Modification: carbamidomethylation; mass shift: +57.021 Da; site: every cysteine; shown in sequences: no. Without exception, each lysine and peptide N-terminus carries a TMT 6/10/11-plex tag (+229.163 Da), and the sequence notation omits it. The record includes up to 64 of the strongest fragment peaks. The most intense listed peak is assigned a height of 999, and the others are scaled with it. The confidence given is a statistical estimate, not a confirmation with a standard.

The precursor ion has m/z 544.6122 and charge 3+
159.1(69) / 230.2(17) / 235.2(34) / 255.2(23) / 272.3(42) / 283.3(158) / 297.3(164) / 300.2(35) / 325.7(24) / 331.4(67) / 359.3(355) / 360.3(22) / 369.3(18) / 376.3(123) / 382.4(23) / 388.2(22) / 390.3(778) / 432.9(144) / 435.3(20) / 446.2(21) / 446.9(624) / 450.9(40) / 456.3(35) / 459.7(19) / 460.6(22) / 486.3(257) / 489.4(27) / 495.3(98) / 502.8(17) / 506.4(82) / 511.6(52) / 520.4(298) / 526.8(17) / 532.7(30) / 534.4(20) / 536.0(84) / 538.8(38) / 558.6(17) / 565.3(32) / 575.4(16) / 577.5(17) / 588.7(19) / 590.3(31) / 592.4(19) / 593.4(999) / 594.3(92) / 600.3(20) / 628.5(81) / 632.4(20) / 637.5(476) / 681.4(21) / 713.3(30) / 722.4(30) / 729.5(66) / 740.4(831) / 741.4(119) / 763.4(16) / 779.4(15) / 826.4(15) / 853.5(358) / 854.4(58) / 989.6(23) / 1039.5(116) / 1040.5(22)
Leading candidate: EPHWLFGTMER, 0.99
Theoretical neutral mass: 1630.8129 Da
Precursor error: +1.2 ppm
Backbone bonds with an ion: 6 of 10
Organism: Homo sapiens
Neutral mass: 1630.815 Da
What each peak is:
159.1(69) imm. W / 230.2(17) unassigned / 235.2(34) unassigned / 255.2(23) unassigned / 272.3(42) unassigned / 283.3(158) unassigned / 297.3(164) y5++ or b3++ / 300.2(35) unassigned / 325.7(24) unassigned / 331.4(67) unassigned / 359.3(355) b1 / 360.3(22) b1 M+1 / 369.3(18) unassigned / 376.3(123) unassigned / 382.4(23) unassigned / 388.2(22) unassigned / 390.3(778) b4++ / 432.9(144) unassigned / 435.3(20) y3 / 446.2(21) unassigned / 446.9(624) b5++ / 450.9(40) unassigned / 456.3(35) b2 / 459.7(19) unassigned / 460.6(22) unassigned / 486.3(257) unassigned / 489.4(27) unassigned / 495.3(98) unassigned / 502.8(17) unassigned / 506.4(82) unassigned / 511.6(52) unassigned / 520.4(298) y8++ or b6++ / 526.8(17) unassigned / 532.7(30) unassigned / 534.4(20) unassigned / 536.0(84) unassigned / 538.8(38) unassigned / 558.6(17) unassigned / 565.3(32) a3 / 575.4(16) unassigned / 577.5(17) unassigned / 588.7(19) unassigned / 590.3(31) b8-H2O++ / 592.4(19) unassigned / 593.4(999) b3 or y5 / 594.3(92) unassigned / 600.3(20) unassigned / 628.5(81) y10-H2O++ / 632.4(20) unassigned / 637.5(476) y10++ / 681.4(21) unassigned / 713.3(30) unassigned / 722.4(30) y6-H2O / 729.5(66) b10++ / 740.4(831) y6 / 741.4(119) y6 M+1 / 763.4(16) unassigned / 779.4(15) b4 / 826.4(15) unassigned / 853.5(358) y7 / 854.4(58) y7 M+1 / 989.6(23) unassigned / 1039.5(116) y8 or b6 / 1040.5(22) unassigned

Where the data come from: Source species: Homo sapiens. Sample details: run type: fraction series; strain: Jurkat; material: cells; health: T-cell acute lymphoblastic leukemia cell line; time: 4 hours; tmt channels: vehicle (DMSO) x3, ALV1 1 µM, ALV2 1 µM; fraction: 7. Peptides were produced with trypsin as the protease. Instrument used: Orbitrap Fusion Lumos. Fragmentation used: CID. Fragment tolerance: 0.5 m/z.